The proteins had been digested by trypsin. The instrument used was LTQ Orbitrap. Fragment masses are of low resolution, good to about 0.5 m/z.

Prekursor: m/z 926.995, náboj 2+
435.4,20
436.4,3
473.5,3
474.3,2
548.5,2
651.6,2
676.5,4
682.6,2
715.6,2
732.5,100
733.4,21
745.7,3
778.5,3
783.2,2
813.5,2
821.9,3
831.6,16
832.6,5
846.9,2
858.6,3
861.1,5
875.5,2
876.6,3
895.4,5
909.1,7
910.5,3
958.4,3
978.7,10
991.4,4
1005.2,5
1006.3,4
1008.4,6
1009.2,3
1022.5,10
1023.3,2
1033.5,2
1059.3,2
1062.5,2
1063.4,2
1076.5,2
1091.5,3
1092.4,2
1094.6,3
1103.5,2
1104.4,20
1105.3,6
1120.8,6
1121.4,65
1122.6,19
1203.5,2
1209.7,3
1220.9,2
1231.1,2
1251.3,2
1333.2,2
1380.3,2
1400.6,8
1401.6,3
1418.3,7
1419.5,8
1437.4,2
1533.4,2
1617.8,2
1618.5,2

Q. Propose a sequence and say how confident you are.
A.
1. ILYNEELFVPSIPYR [0.99]

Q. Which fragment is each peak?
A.
| m/z | ion |
|---|---|
| 435.4 | y3 |
| 436.4 | y3+i |
| 715.6 | y6-NH3 |
| 732.5 | y6 |
| 733.4 | y6+i |
| 813.5 | y7-H2O |
| 831.6 | y7 |
| 832.6 | y7+i |
| 858.6 | b7-NH3 |
| 875.5 | b7 |
| 978.7 | y8 |
| 1022.5 | b8 |
| 1023.3 | b8+i |
| 1103.5 | b9-H2O |
| 1104.4 | b9-NH3 |
| 1105.3 | b9-NH3+i |
| 1121.4 | b9 |
| 1122.6 | b9+i |
| 1400.6 | b12-H2O |
| 1401.6 | b12-H2O+i |